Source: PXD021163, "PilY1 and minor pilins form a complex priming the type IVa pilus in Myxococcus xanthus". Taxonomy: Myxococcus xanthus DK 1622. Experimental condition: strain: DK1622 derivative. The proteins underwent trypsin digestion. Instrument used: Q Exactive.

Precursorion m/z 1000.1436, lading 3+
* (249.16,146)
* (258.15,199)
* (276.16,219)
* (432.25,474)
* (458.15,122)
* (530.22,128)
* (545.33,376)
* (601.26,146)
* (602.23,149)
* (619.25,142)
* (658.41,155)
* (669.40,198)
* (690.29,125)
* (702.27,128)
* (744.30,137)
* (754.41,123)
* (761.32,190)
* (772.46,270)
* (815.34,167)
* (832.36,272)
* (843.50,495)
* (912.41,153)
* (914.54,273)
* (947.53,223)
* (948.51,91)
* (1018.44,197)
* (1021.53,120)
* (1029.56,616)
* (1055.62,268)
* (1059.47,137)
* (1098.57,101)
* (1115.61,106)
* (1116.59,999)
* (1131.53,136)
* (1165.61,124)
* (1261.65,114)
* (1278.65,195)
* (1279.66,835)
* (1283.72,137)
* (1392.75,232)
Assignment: SSGMANAAAAWLDDSSAIYSN[Deamidated]AANILGVEK
Chance of being right: 99%
PTMs: deamidation on N21 | Mass error: +2.1 ppm | Share of listed intensity explained: 74% | Protein: Outer membrane protein P1 (MXAN_7040, Q1CWS0) | Protein positions: 30-59 | Organism: Myxococcus xanthus | Measured neutral mass: 2997.409 Da | Order not fixed by the main ion series: S1-A7, D13-A17, G27-V28, E29-K30
Peak annotations: y2-18 258.15 | y2 276.16 | y4 432.25 | int WLDD 530.22 | y5 545.33 | b7-17 602.23 | b7 619.25 | y6 658.41 | b8 690.29 | b9-17 744.30 | b9 761.32 | y7 772.46 | b10-17 815.34 | b10 832.36 | y8 843.50 | y9 914.54 | b11 1018.44 | y10 1029.56 | y11-18 1098.57 | y11 1116.59 | b12 1131.53 | y12-18 1261.65 | y12 1279.66 | y13 1392.75